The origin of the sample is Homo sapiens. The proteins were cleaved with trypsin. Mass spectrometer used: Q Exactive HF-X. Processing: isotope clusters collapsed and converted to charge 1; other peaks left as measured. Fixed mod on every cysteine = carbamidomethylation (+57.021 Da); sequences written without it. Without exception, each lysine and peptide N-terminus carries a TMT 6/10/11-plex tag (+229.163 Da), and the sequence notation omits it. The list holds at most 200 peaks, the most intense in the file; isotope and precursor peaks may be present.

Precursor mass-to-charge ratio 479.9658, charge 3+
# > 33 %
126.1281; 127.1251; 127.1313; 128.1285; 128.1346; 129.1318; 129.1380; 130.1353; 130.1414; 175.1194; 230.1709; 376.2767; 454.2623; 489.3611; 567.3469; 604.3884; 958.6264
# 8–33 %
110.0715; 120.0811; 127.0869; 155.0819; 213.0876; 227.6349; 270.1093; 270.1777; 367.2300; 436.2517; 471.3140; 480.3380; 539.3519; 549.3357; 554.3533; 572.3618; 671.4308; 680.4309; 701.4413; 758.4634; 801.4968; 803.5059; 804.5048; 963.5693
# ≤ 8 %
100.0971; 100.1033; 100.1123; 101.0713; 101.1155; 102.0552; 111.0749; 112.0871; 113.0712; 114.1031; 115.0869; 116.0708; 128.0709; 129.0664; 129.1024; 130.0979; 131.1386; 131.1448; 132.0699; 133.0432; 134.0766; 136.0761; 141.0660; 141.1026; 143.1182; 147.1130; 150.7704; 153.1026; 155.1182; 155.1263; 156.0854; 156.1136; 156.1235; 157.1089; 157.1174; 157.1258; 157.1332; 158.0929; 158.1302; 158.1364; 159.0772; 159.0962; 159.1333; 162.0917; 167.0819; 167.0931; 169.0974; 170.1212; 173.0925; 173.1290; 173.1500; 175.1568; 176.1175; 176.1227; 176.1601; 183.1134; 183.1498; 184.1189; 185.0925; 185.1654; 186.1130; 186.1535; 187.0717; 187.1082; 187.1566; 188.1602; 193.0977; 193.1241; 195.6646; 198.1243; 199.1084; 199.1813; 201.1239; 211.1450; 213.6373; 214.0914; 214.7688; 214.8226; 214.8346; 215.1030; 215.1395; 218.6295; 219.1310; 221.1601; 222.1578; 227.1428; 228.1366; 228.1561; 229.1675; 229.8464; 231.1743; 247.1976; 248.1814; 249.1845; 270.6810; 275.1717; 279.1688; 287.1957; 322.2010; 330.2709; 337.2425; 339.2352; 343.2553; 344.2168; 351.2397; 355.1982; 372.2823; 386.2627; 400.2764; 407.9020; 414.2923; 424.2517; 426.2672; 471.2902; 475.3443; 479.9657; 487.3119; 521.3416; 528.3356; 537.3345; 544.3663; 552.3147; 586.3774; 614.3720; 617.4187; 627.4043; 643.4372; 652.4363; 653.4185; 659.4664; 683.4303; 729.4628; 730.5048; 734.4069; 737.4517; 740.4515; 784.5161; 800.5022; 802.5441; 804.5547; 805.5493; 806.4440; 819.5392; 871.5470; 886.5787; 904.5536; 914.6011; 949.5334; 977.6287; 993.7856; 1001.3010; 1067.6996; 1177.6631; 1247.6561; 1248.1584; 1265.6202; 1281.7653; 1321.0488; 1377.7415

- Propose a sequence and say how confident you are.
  {"HSLIGPDIK": "99%"}

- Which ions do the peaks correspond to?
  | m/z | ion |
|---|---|
| 376.2767 | y1 |
| 489.3611 | y2 |
| 604.3884 | y3 |
| 701.4413 | y4 |
| 758.4634 | y5 |
| 871.5470 | y6 |
| 367.2300 | b1 |
| 184.1189 | b1 2+ |
| 454.2623 | b2 |
| 227.6349 | b2 2+ |
| 567.3469 | b3 |
| 680.4309 | b4 |
| 737.4517 | b5 |
| 949.5334 | b7 |
| 586.3774 | y3-H2O |
| 683.4303 | y4-H2O |
| 740.4515 | y5-H2O |
| 436.2517 | b2-H2O |
| 218.6295 | b2-H2O 2+ |
| 549.3357 | b3-H2O |
| 275.1717 | b3-H2O 2+ |
| 339.2352 | a1 |
| 426.2672 | a2 |
| 539.3519 | a3 |
| 652.4363 | a4 |
| 479.9657 | p 3+ |
| 270.1093 | int. GPD |
| 110.0715 | imm H |
| 230.1709 | intact tag |
| 126.1281 | reporter ion |
| 127.1251 | reporter ion |
| 127.1313 | reporter ion |
| 128.1285 | reporter ion |
| 128.1346 | reporter ion |
| 129.1318 | reporter ion |
| 129.1380 | reporter ion |
| 130.1353 | reporter ion |
| 130.1414 | reporter ion |
| 131.1386 | reporter ion |
| 131.1448 | reporter ion |
| 111.0749 | imm H isotope |
| 219.1310 | b2-H2O 2+ isotope |
| 228.1366 | b2 2+ isotope |
| 231.1743 | intact tag isotope |